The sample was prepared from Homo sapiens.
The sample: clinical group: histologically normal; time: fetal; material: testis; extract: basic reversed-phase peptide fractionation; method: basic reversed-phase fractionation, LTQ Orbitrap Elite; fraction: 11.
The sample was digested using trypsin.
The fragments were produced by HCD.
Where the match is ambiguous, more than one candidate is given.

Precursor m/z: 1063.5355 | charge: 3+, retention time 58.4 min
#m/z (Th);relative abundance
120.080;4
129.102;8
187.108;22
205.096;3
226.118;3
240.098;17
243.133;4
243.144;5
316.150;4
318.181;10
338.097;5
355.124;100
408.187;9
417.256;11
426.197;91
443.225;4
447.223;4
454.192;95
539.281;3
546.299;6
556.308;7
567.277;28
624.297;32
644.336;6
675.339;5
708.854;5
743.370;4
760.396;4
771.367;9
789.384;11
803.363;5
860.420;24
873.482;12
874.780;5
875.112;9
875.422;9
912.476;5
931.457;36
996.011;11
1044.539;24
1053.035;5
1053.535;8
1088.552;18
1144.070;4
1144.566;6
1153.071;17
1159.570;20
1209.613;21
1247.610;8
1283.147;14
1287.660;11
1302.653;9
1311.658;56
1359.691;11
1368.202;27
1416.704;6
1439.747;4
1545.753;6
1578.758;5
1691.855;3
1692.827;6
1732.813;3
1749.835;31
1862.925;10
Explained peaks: b3 (355.124) | b4 (454.192) | a4 (426.197) | y23^2+ (1311.658) | y8 (931.457) | b6 (624.297) | y15 (1749.835) | b5 (567.277) | y24^2+ (1368.202) | y7 (860.420) | y9 (1044.539) | y21^2+ (1209.613) | y10 (1159.570) | y19^2+ (1088.552) | b2 (240.098) | y20^2+ (1153.071) | y22^2+ (1283.147) | y6 (789.384) | y24-NH3^2+ (1359.691) | y17^2+ (996.011) | y11 (1287.660) | y3 (417.256) | int LGF (318.181) | y16 (1862.925) | b7 (771.367) | y15^2+ (875.422) | y23-H2O^2+ (1302.653) | y18^2+ isotope (1053.535) | y1-H2O (129.102) | y14 (1692.827) | y20-NH3^2+ (1144.566) | y12 (1416.704) | y13 (1545.753) | y4 (546.299) | y11^2+ (644.336) | y12^2+ (708.854) | y5 (675.339) | y18^2+ (1053.035) | int NK (243.144) | b3-NH3 (338.097) | int LE (243.133) | int GFLE (447.223) | b13 (1439.747) | immonium F (120.080) | int EANK (443.225) | y20-H2O^2+ (1144.070) | a7 (743.370) | a5 (539.281) | y15-NH3 (1732.813) | int GF (205.096)
Peptide candidates:
* (pyro)-QQDVLGFLEANKIGFEEKDIAANEENRK	0.99
Chemical formula: C139H218N38O48; Theoretical neutral mass: 3187.5786 Da; Error: +1.9 ppm; Intensity explained: 90%; Taxon: Homo sapiens; Order taken from the database: Q1-Q2, N26-K28